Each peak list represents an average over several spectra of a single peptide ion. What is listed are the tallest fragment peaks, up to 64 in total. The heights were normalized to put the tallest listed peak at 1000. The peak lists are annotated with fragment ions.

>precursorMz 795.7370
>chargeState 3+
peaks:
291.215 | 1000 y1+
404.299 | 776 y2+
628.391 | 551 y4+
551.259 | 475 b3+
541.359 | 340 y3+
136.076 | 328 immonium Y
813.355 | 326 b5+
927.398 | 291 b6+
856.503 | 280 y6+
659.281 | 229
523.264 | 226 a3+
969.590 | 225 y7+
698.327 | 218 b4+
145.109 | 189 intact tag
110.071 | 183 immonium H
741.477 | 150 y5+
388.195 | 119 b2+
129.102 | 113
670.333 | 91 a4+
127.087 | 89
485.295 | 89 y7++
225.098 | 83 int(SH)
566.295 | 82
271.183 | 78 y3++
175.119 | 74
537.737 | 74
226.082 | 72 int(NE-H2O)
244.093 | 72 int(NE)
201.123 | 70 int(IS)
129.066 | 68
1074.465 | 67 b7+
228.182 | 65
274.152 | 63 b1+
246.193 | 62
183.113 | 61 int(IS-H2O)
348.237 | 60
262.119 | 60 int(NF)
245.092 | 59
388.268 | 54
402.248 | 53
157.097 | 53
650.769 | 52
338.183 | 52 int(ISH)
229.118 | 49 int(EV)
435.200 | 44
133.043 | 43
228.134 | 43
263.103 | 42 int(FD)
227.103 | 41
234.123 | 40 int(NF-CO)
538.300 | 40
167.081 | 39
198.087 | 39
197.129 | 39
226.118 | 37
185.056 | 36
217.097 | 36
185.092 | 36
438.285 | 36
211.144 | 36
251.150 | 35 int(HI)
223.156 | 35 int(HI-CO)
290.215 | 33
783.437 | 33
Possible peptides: {"[iTRAQ4plex]-ENYFDNFNEVIDISHIK[iTRAQ4plex]": 0.99}
Modifications: an iTRAQ 4-plex tag on the N-terminus and an iTRAQ 4-plex tag on K17
Chemical formula: C103[13C]6H161N25[15N]2O33
Calculated monoisotopic mass: 2384.1892 Da

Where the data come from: In terms of species, the sample is from Plasmodium falciparum. These are HCD spectra.